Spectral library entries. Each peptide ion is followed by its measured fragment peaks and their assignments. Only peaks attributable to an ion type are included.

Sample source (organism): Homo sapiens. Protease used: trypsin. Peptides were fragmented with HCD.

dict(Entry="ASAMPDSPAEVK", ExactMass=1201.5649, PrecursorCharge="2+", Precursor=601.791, msms={104.053: (9, "imm. M"), 129.103: (6, "y1-H2O"), 131.082: (6, "a2"), 141.066: (5, "b2-H2O"), 147.113: (2, "y1"), 159.077: (6, "b2"), 212.103: (73, "b3-H2O"), 213.088: (2, "int. PD"), 230.114: (36, "b3"), 246.181: (2, "y2"), 298.140: (2, "int. PAE"), 300.119: (2, "int. PDS"), 333.159: (4, "a4"), 361.155: (4, "b4"), 397.207: (2, "int. PAEV"), 421.716: (27, "y8 2+"), 468.207: (2, "int. PDSPA"), 487.236: (2, "y9 2+"), 543.314: (11, "y5"), 597.253: (10, "int. PDSPAE"), 630.346: (17, "y6"), 745.371: (8, "y7"), 824.412: (2, "y8-H2O"), 842.425: (100, "y8"), 1044.505: (2, "y10")})
How sure: very high, 99%

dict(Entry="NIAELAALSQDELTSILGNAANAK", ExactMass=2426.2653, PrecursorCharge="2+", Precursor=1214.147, msms={200.139: (27, "a2"), 228.135: (47, "b2"), 299.171: (28, "b3"), 314.171: (12, "int. IAE"), 332.192: (24, "y3"), 403.229: (36, "y4"), 428.215: (55, "b4"), 474.266: (35, "y5"), 541.298: (23, "b5"), 588.311: (11, "y6"), 595.305: (40, "b6-NH3"), 612.333: (45, "b6"), 645.329: (85, "y7"), 666.346: (61, "b7-NH3"), 683.372: (79, "b7"), 758.416: (84, "y8"), 796.456: (42, "b8"), 958.534: (47, "y10"), 1059.586: (41, "y11"), 1172.661: (31, "y12"), 1301.699: (21, "y13"), 1416.721: (31, "y14"), 1544.792: (27, "y15"), 1614.813: (12, "y16-NH3"), 1631.825: (91, "y16"), 1632.830: (100, "y16 isotope"), 1744.904: (43, "y17"), 1815.937: (56, "y18")})
How sure: very high, 99%

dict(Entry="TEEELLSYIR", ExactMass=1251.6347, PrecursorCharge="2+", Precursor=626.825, msms={102.055: (17, "imm. E"), 136.076: (16, "imm. Y"), 173.128: (33, "int. LS-CO"), 175.119: (32, "y1"), 201.123: (11, "int. LS"), 203.102: (100, "a2"), 213.086: (12, "b2-H2O"), 231.097: (90, "b2"), 241.082: (16, "int. EE-H2O"), 243.134: (9, "int. EL"), 259.092: (20, "int. EE"), 271.176: (8, "y2-NH3"), 288.202: (11, "y2"), 354.167: (9, "int. EEL-H2O"), 360.139: (21, "b3"), 372.174: (9, "int. EEL"), 451.265: (17, "y3"), 489.182: (12, "b4"), 538.299: (68, "y4"), 651.382: (60, "y5"), 764.465: (41, "y6"), 893.507: (35, "y7"), 1022.551: (66, "y8")})
How sure: very high, 99%